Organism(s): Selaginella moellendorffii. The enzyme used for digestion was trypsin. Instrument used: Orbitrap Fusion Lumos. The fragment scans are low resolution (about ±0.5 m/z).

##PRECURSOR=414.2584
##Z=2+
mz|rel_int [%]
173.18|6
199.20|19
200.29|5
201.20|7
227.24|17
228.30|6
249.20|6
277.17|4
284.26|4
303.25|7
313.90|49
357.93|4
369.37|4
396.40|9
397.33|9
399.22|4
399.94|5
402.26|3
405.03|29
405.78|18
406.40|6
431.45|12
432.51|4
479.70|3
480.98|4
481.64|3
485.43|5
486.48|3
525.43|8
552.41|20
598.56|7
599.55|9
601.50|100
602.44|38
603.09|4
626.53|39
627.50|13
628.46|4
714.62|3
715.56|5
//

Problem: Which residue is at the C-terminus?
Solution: R (arginine).

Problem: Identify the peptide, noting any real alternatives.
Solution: LLGLQGAR, firm

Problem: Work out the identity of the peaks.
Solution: 601.50 -> y6; 602.44 -> y6+i; 199.20 -> a2; 227.24 -> b2; 431.45 -> y4; 397.33 -> b4; 525.43 -> b5; 303.25 -> y3; 369.37 -> a4; 357.93 -> y7²⁺; 284.26 -> b3; 432.51 -> y4+i; 714.62 -> y7

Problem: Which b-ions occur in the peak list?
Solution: b2, b3, b4 and b5.

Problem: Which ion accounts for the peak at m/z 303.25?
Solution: The annotation at m/z 303.25 is y3, which stands for the last 3 residues (GAR), charge 1+.